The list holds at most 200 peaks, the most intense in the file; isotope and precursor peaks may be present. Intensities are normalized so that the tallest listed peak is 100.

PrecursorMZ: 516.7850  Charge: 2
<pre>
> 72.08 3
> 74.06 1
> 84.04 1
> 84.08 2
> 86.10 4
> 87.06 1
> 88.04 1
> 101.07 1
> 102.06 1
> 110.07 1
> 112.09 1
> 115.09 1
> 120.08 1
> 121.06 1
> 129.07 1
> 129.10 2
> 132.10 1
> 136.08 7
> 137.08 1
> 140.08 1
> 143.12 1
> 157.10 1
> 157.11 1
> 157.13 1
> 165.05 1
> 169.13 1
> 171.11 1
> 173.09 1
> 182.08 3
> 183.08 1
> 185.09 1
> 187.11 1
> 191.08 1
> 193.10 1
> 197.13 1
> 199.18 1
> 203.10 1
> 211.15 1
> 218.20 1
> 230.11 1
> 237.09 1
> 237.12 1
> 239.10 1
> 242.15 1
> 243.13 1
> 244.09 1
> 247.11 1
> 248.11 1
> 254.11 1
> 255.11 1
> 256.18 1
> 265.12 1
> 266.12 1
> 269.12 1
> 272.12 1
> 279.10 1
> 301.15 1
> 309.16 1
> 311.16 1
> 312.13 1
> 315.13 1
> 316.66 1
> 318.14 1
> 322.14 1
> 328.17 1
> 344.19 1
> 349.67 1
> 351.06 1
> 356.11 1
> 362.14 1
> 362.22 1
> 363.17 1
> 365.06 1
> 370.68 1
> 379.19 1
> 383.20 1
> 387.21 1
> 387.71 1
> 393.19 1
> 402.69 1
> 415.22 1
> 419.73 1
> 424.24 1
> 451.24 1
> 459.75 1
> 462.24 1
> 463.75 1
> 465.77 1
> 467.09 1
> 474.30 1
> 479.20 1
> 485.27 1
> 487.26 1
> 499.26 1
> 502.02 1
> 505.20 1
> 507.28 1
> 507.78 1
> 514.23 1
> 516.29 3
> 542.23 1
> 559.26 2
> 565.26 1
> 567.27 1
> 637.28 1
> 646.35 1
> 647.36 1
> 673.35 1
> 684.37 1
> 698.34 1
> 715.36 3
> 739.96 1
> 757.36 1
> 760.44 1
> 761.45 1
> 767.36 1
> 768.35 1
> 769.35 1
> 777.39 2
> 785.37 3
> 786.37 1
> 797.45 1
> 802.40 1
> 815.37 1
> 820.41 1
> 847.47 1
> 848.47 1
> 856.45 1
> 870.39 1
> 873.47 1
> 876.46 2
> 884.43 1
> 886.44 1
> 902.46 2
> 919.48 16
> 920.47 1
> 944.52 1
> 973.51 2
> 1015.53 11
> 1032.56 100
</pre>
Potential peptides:
#1 RVMGDRSVL (highly likely, 90%)
Mods: none
Share of listed intensity explained: 59%
Bond coverage: 7 of 8
Protein match: ER membrane protein complex subunit 1 (EMC1, Q8N766)
Ion assignments: 132.10 y1, 474.30 y4, 646.35 y6, 777.39 y7, 876.46 y8, 256.18 b2, 387.21 b3, 559.26 b5, 715.36 b6, 802.40 b7, 451.24 b8^2, 542.23 b5-NH3, 698.34 b6-NH3, 349.67 b6-NH3^2, 785.37 b7-NH3, 393.19 b7-NH3^2, 884.43 b8-NH3, 507.78 p-H2O^2, 1032.56 p, 72.08 imm(V), 86.10 imm(L/I), 88.04 imm(D), 112.09 imm(R-NH3), 786.37 b7-NH3 iso1

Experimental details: This one is from Homo sapiens. Recorded for this sample: extract: MHC class I immunoprecipitated peptides. Protease treatment was omitted before the peptides were measured. Acquisition instrument: orbitrap.